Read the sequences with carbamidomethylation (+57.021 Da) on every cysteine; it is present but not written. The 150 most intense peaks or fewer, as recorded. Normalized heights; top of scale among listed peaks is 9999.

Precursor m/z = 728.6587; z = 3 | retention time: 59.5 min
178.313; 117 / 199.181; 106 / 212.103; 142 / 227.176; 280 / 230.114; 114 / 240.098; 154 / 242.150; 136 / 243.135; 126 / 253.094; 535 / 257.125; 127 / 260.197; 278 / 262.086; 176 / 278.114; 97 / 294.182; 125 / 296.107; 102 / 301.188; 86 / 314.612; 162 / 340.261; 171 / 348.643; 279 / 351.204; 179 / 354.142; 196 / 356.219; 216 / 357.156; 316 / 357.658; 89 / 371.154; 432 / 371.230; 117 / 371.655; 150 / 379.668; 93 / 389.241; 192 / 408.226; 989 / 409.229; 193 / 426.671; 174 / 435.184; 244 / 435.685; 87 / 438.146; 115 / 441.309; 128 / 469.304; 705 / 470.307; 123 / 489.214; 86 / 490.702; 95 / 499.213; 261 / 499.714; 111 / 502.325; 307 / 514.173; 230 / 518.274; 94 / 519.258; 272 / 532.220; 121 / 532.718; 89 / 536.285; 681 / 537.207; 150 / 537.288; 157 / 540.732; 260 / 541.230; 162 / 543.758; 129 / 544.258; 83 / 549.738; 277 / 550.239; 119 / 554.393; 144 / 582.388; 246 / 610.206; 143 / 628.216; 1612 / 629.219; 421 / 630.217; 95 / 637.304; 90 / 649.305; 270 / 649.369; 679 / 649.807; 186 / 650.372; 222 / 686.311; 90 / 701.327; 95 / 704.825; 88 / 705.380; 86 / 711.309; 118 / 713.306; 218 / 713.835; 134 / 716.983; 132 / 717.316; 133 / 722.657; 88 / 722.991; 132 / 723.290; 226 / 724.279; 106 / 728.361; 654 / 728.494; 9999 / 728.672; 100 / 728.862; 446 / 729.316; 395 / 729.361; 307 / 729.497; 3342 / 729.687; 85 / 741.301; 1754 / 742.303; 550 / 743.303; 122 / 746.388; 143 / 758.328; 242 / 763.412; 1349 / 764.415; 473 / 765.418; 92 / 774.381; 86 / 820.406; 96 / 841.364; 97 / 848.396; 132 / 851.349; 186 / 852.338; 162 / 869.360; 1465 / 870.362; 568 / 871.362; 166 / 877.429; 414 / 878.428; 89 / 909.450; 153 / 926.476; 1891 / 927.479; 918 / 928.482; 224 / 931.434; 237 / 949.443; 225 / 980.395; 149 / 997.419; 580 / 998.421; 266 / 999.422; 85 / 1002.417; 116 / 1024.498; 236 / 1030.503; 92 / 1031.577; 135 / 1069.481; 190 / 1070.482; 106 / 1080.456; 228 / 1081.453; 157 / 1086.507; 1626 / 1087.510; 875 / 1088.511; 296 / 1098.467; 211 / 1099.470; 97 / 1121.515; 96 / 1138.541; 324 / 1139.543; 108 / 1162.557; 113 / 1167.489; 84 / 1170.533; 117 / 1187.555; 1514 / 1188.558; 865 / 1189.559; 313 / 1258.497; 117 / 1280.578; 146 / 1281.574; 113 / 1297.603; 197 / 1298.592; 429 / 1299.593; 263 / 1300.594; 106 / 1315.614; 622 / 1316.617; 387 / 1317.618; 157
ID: N(+0.98)HTCNLQQTCYNLQGGFK (highly likely, 95%)
Error: +0.8 ppm; Bonds covered: 15 of 17; Organism: Homo sapiens
Peak identities: 212.103 -> internal-QT-H2O | 230.114 -> internal-QT | 242.150 -> internal-LQ | 253.094 -> b(2)+ | 257.125 -> internal-QQ | 262.086 -> internal-TC | 278.114 -> internal-YN | 294.182 -> y(2)+ | 314.612 -> b(5)++ | 351.204 -> y(3)+ | 354.142 -> b(3)+ | 371.154 -> b(6)++ | 371.655 -> b(6)++ isotope | 408.226 -> y(4)+ | 409.229 -> y(4)+ isotope | 426.671 -> b(7)-NH3++ | 435.184 -> b(7)++ | 435.685 -> b(7)++ isotope | 438.146 -> internal-CYN | 489.214 -> internal-TCNL | 490.702 -> b(8)-NH3++ | 499.213 -> b(8)++ | 499.714 -> b(8)++ isotope | 514.173 -> b(4)+ | 519.258 -> y(5)-NH3+ | 536.285 -> y(5)+ | 537.288 -> y(5)+ isotope | 540.732 -> b(9)-H2O++ | 541.230 -> b(9)-H2O++ isotope | 543.758 -> y(9)++ | 544.258 -> y(9)++ isotope | 549.738 -> b(9)++ | 550.239 -> b(9)++ isotope | 610.206 -> b(5)-H2O+ | 628.216 -> b(5)+ | 629.219 -> b(5)+ isotope | 630.217 -> b(5)+ 2nd isotope | 649.305 -> y(11)-H2O++ | 649.369 -> y(6)+ | 649.807 -> y(11)-H2O++ isotope | 650.372 -> y(6)+ isotope | 713.306 -> a(6)+ | 722.657 -> parent-H2O+++ | 722.991 -> parent-NH3+++ | 723.290 -> b(6)-H2O+ | 724.279 -> b(6)-NH3+ | 741.301 -> b(6)+ | 742.303 -> b(6)+ isotope | 743.303 -> b(6)+ 2nd isotope | 746.388 -> y(7)-NH3+ | 763.412 -> y(7)+ | 764.415 -> y(7)+ isotope | 765.418 -> y(7)+ 2nd isotope | 841.364 -> a(7)+ | 851.349 -> b(7)-H2O+ | 852.338 -> b(7)-NH3+ | 869.360 -> b(7)+ | 870.362 -> b(7)+ isotope | 871.362 -> b(7)+ 2nd isotope | 909.450 -> y(8)-NH3+ | 926.476 -> y(8)+ | 927.479 -> y(8)+ isotope | 928.482 -> y(8)+ 2nd isotope | 980.395 -> b(8)-NH3+ | 997.419 -> b(8)+ | 998.421 -> b(8)+ isotope | 999.422 -> b(8)+ 2nd isotope | 1069.481 -> y(9)-NH3+ | 1070.482 -> y(9)-NH3+ isotope | 1080.456 -> b(9)-H2O+ | 1081.453 -> b(9)-H2O+ isotope | 1086.507 -> y(9)+ | 1087.510 -> y(9)+ isotope | 1088.511 -> y(9)+ 2nd isotope | 1098.467 -> b(9)+ | 1099.470 -> b(9)+ isotope | 1170.533 -> y(10)-NH3+ | 1187.555 -> y(10)+ | 1188.558 -> y(10)+ isotope | 1189.559 -> y(10)+ 2nd isotope | 1258.497 -> b(10)+ | 1297.603 -> y(11)-H2O+ | 1298.592 -> y(11)-NH3+ | 1299.593 -> y(11)-NH3+ isotope | 1300.594 -> y(11)-NH3+ 2nd isotope | 1315.614 -> y(11)+ | 1316.617 -> y(11)+ isotope | 1317.618 -> y(11)+ 2nd isotope

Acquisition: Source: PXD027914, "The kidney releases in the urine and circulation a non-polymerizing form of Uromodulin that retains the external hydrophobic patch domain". Derived from Homo sapiens. Protein cleavage by trypsin. Precursor fragmentation: HCD.